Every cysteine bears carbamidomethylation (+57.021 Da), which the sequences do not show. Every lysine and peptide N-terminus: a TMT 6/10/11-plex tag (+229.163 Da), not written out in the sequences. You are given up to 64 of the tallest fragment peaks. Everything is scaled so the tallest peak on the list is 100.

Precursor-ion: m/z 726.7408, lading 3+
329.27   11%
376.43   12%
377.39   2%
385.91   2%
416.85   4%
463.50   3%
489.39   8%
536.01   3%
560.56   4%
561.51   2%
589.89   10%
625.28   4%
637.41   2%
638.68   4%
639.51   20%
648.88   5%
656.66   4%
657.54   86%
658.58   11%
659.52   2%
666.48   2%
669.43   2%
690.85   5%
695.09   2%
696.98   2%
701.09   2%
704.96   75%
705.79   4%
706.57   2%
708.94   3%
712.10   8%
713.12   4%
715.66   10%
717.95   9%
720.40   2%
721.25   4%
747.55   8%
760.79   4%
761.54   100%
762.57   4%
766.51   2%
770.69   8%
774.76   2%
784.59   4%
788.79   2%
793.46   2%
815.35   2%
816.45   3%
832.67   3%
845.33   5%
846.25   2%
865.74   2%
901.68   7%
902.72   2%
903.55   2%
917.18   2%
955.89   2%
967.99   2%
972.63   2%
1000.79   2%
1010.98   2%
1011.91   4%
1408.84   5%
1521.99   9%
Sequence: RFGLEGCEVMIPALK
Chance of being right: 0.99
PTMs: only the fixed ones; Chemical formula: C92[13C]8H166N22[15N]2O25S2; Error: -4.6 ppm; Backbone bonds with an ion: 8 of 14; From protein: 2-oxoglutarate dehydrogenase-like, mitochondrial (Ogdhl, E9Q7L0); Organism: Mus musculus; Precursor neutral mass: 2177.201 Da
What each peak is: 329.27 y4^2, 376.43 y1, 377.39 y1 M+1, 416.85 b5^2, 489.39 y2, 560.56 y3, 561.51 y3 M+1, 589.89 b8^2, 639.51 b9^2, 657.54 y4, 658.58 y4 M+1, 704.96 b10^2, 761.54 b11^2, 770.69 y5, 832.67 b5, 901.68 y6, 902.72 y6 M+1, 1000.79 y7, 1408.84 b10, 1521.99 b11

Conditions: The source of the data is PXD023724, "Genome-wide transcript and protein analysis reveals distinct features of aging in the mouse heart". Origin (species): Mus musculus. Conditions of this sample: strain: Diversity Outbred; material: heart; mixed in run: 10 mice of ages 6, 12 and 18 months, both sexes. Proteins were cut into peptides with trypsin. The spectra come from Orbitrap Fusion, and fragmentation was by CID. The fragment scans are low resolution (about ±0.5 m/z).